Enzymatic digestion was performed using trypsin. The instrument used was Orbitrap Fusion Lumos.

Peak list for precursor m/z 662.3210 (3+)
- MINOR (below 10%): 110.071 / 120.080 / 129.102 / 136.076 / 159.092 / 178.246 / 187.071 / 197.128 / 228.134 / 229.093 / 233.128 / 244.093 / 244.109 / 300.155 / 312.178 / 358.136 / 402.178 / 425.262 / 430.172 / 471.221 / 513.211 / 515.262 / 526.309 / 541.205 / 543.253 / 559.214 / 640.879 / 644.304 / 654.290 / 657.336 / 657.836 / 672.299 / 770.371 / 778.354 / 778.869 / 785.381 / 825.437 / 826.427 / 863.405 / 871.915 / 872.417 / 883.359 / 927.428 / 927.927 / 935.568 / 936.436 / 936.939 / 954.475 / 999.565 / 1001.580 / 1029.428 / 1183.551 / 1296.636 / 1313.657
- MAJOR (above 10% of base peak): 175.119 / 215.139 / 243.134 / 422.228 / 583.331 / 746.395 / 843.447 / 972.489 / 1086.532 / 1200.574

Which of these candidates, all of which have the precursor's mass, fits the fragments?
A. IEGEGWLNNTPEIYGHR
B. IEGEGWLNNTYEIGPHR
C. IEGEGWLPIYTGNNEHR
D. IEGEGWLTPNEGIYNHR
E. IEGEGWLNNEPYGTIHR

IEGEGWLNNEPYGTIHR, option E.

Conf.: 0.99
Peaks accounted for:
175.119 y1
312.178 y2
425.262 y3
526.309 y4
583.331 y5
746.395 y6
843.447 y7
422.228 y7++
972.489 y8
1086.532 y9
1200.574 y10
1313.657 y11
657.336 y11++
871.915 y15++
936.436 y16++
243.134 b2
300.155 b3
672.299 b6
785.381 b7
825.437 y7-H2O
826.427 y7-NH3
954.475 y8-H2O
1183.551 y10-NH3
1296.636 y11-NH3
770.371 y13-NH3++
863.405 y15-NH3++
927.428 y16-H2O++
927.927 y16-NH3++
654.290 b6-H2O
215.139 a2
644.304 a6
187.071 internal EG
228.134 internal LN
229.093 internal NN
244.093 internal NE
244.109 internal GW
358.136 internal NNE
430.172 internal GEGW
471.221 internal LNNE
110.071 imm H
136.076 imm Y
159.092 imm W
657.836 y11++ iso1
872.417 y15++ iso1
936.939 y16++ iso1